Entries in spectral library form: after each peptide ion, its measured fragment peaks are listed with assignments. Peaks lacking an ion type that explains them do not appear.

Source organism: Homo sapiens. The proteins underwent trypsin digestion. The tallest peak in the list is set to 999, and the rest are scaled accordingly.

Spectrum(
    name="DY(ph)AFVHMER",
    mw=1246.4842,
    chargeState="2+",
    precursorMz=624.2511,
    peaks=[(304.160,159,"y2"),(331.065,336,"a2"),(359.060,393,"b2"),(430.100,573,"b3"),(435.201,92,"y3"),(549.174,191,"a4"),(566.738,69,"y8++"),(567.243,76,"y8++ isotope"),(572.262,999,"y4"),(575.263,57,"p-H3PO4++"),(577.168,270,"b4"),(615.242,66,"p-H2O++"),(615.735,235,"p-NH3++"),(671.331,671,"y5"),(813.292,79,"b6"),(818.403,227,"y6"),(889.442,136,"y7"),(1073.369,78,"b8")]
)
Posterior probability: 99%